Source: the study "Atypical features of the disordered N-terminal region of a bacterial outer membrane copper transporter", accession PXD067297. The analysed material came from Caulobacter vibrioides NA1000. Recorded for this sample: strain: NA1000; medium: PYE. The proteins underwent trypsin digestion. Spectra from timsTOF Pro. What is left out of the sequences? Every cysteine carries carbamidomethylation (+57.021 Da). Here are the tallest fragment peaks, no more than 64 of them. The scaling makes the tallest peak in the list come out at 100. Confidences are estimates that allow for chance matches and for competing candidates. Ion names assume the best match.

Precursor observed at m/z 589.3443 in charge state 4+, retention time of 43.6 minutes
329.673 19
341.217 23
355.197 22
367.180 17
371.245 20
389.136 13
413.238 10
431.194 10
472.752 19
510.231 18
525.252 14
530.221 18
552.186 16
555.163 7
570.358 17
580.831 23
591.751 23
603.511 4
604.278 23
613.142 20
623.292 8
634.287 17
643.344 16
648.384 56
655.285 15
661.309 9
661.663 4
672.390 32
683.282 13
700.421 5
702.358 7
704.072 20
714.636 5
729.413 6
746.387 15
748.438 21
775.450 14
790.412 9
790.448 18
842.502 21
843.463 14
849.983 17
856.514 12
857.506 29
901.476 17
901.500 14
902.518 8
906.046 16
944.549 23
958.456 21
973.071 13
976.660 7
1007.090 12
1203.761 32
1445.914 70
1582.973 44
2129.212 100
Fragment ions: b4 at 413.238, b6 at 643.344, y15^2 at 856.514, y16^2 at 906.046, y18^2 at 1007.090, y13 at 1445.914, y14 at 1582.973
Leading candidate: LLDAMVEHPILVNRPIVVTPK
Confidence in the match: 90%
Source protein: Arsenate reductase (CCNA_01571, A0A0H3C8A8)
Organism: Caulobacter vibrioides
Measured neutral mass: 2353.348 Da